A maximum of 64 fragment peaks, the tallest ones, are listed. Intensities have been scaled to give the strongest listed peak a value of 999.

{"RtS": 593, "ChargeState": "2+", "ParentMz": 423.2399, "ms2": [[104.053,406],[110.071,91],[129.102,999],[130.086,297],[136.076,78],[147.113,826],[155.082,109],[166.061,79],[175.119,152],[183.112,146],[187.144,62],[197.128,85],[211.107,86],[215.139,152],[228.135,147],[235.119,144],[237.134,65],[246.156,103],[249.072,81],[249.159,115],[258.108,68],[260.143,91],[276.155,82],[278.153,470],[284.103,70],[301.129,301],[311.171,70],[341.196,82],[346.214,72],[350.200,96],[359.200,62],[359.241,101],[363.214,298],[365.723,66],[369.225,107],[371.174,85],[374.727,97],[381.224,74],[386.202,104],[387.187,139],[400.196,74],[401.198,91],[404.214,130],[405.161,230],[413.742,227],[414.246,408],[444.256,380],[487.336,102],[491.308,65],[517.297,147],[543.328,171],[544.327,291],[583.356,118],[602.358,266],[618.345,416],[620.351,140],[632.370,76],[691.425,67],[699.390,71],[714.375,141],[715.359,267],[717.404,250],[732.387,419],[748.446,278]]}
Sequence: LNTLQEK (confident, 99%)
Modifications: none
Elemental formula: C36H64N10O13
Calculated mass: 844.4654 Da
Bond coverage: 6 of 6
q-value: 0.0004
Organism: Akkermansia muciniphila
Residues whose order the peaks leave open: none
Assignments: 147.11 (y1), 276.16 (y2), 404.21 (y3), 517.30 (y4), 618.35 (y5), 732.39 (y6), 228.14 (b2), 129.10 (y1-H2O), 130.09 (y1-NH3), 386.20 (y3-H2O), 387.19 (y3-NH3), 714.38 (y6-H2O), 715.36 (y6-NH3), 211.11 (b2-NH3), 311.17 (b3-H2O)

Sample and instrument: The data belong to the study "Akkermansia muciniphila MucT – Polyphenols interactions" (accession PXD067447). The sample derives from Akkermansia muciniphila ATCC BAA-835. Recorded for this sample: strain: MucT (ATCC BAA-835); material: cells; medium: basal medium; treatment: vehicle control; time: 21 h. The protease used was trypsin. The instrument in this experiment was Orbitrap Exploris 480; ions were fragmented by HCD.